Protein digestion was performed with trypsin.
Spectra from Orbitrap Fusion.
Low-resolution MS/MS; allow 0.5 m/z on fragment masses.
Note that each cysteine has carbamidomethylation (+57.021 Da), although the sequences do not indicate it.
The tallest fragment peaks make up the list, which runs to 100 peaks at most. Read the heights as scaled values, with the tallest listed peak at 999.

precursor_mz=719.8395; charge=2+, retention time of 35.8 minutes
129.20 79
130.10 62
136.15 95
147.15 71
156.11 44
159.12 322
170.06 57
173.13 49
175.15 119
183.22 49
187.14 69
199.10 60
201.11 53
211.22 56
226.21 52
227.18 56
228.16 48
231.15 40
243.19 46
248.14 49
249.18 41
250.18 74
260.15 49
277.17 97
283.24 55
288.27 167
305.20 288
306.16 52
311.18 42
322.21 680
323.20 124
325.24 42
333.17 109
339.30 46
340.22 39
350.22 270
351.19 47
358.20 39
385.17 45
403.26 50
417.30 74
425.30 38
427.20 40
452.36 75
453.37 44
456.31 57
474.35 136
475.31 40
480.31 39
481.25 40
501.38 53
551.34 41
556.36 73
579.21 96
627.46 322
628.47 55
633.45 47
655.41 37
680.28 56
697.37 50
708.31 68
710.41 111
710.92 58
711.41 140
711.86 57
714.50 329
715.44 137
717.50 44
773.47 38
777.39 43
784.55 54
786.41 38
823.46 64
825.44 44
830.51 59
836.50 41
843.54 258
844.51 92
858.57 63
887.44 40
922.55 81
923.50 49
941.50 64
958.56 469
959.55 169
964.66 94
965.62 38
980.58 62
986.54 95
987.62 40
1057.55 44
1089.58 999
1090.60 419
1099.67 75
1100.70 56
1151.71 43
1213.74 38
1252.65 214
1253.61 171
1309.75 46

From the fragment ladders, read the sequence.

The precursor has m/z 719.8395 and charge 2+, which gives a neutral mass of 1437.664 Da.

For the y series, read from the C-terminus and start from water plus a proton (19.018):
y1 175.15: +156.13 = R
y2 288.27: +113.12 = L/I
y3 417.30: +129.03 = E
y5 627.46: +210.16 = a gap (could be L/I + P, in either order)
y6 714.50: +87.04 = S
y7 843.54: +129.04 = E
y8 958.56: +115.02 = D
y9 1089.58: +131.02 = M
y10 1252.65: +163.07 = Y
Beyond the last y ion, up to the whole peptide (MH+): 186.02 = W

b ladder from the N-terminus, baseline proton = 1.007:
b2 350.22: +349.21 = a gap (could be W + Y, in either order)
b3 481.25: +131.03 = M

These singly charged ions give only part of the sequence: WYMDES(210.16 Da)ELR. L stands for leucine or isoleucine, which have the same mass.

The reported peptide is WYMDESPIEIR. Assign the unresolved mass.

- PI: calculated 210.137, observed 210.16
Total: 1437.660 Da calculated, 1437.664 Da from the precursor.

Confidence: secure
Peak labels: Imm-Y = 136.15, y1 = 175.15, y2 = 288.27, y5-H2O 2+ = 305.20, a2 = 322.21, b2-NH3 = 333.17, b2 = 350.22, b2 isotope = 351.19, y3 = 417.30, b3 = 481.25, b4-NH3 = 579.21, y5 = 627.46, y5 isotope = 628.47, y6 = 714.50, y6 isotope = 715.44, y7-H2O = 825.44, y7 = 843.54, y7 isotope = 844.51, y8-NH3 = 941.50, y8 = 958.56, y8 isotope = 959.55, y9 = 1089.58, y9 isotope = 1090.60, y10 = 1252.65, y10 isotope = 1253.61